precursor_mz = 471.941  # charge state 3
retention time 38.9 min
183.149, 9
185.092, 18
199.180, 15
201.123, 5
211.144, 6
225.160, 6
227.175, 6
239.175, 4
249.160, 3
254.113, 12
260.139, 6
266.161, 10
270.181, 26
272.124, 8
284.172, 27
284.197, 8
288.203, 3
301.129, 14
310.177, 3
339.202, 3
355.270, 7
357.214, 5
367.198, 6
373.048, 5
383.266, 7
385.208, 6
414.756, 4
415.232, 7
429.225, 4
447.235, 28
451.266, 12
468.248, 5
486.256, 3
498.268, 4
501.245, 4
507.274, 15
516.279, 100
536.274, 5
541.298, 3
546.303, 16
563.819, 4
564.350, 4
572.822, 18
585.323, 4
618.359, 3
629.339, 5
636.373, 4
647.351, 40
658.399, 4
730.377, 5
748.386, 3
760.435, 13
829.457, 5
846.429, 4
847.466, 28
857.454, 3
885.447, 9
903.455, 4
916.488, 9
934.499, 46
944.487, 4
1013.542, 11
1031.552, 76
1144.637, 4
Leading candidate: VGILPSSLTVYHK [secure, 99%]
Elemental formula: C66H108N16O18
Bond coverage: 9 of 12
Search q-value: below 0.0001
Protein match: non-specific serine/threonine protein kinase (CTHT_0051200, G0SDB6)
Protein's organism: Chaetomium thermophilum
Marked peaks: {"y2": 284.172, "y3": 447.235, "y4": 546.303, "y5": 647.351, "y6": 760.435, "y7": 847.466, "y8": 934.499, "y9": 1031.552, "y9²⁺": 516.279, "y10": 1144.637, "y10²⁺": 572.822, "b3": 270.181, "b4": 383.266, "y2-H2O": 266.161, "y3-H2O": 429.225, "y5-H2O": 629.339, "y7-H2O": 829.457, "y7-H2O²⁺": 415.232, "y8-H2O": 916.488, "y9-H2O": 1013.542, "y9-H2O²⁺": 507.274, "y10-H2O²⁺": 563.819, "b7-H2O": 636.373, "a4": 355.270, "int LP-CO": 183.149, "int PS": 185.092, "int IL-CO": 199.180, "int SL": 201.123, "int LP": 211.144, "int IL": 227.175, "int PSS-H2O": 254.113, "int PSS": 272.124, "int GIL": 284.197, "int YH": 301.129, "int LPSS": 385.208, "int PSSLT": 486.256, "int TVYH": 501.245, "int PSSLTV": 585.323}

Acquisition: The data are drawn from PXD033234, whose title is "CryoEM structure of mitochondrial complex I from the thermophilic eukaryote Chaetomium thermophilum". Organism(s): Thermochaetoides thermophila. Purified complex I reduced with TCEP, alkylated with IAA, digested on S-Trap, C18 desalted; nanoLC on 50 cm C18 column, 45 min gradient, Orbitrap Fusion Lumos data-dependent HCD. The sample: material: purified mitochondrial complex I. Protease: trypsin. Acquisition: HCD on Orbitrap Fusion Lumos.